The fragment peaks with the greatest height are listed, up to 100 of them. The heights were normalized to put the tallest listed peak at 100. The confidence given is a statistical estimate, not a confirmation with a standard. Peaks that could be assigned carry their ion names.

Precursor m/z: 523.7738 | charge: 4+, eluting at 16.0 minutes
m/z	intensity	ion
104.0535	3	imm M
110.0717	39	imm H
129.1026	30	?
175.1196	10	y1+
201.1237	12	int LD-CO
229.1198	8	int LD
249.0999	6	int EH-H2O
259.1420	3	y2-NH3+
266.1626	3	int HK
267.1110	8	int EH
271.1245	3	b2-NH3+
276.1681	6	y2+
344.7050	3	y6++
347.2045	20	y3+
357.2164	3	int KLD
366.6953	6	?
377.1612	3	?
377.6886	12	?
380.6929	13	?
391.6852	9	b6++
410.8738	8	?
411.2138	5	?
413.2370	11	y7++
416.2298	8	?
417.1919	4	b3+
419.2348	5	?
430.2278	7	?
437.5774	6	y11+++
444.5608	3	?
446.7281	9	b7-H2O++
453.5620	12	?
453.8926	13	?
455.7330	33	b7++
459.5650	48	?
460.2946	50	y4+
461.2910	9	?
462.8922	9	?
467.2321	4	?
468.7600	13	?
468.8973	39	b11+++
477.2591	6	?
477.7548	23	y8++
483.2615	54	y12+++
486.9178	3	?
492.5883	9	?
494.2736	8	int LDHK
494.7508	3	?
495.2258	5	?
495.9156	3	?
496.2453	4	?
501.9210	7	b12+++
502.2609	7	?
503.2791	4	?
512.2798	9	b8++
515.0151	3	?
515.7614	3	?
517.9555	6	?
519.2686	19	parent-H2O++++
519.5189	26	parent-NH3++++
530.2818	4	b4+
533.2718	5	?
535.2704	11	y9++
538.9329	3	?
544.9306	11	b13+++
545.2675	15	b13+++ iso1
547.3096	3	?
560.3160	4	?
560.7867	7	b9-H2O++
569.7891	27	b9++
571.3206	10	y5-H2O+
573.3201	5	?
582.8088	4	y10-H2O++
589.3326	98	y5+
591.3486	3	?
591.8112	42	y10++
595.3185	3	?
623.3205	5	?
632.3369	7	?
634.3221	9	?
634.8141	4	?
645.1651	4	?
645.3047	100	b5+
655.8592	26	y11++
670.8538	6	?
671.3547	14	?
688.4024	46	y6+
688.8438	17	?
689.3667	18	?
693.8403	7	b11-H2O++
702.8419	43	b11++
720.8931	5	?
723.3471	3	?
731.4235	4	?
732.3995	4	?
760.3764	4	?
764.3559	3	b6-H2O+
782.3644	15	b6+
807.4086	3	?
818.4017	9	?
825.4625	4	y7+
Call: MRELDHKLDEHVELATR [99%]
Modifications: none
Molecular formula: C88H146N28O29S
Precursor mass error: +6.2 ppm
Intensity explained: 69%
Cleavages seen: 14 of 16
From protein: Phosphoenolpyruvate synthase (DVU_1833, Q72B07)
Taxon: Nitratidesulfovibrio vulgaris
Observed mass: 2091.066 Da
Order not shown by the fragments: M1-E3

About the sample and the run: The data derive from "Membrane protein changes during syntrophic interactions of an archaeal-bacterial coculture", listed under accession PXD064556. Species in the dataset: Nitratidesulfovibrio vulgaris str. Hildenborough and Methanococcus maripaludis S2. Sample details: material: whole cells; medium: CCMA medium, anaerobic, 37 °C; time: stationary phase. The peptides come from proteins digested with trypsin. Instrument: Orbitrap Exploris 480 (fragmentation by HCD).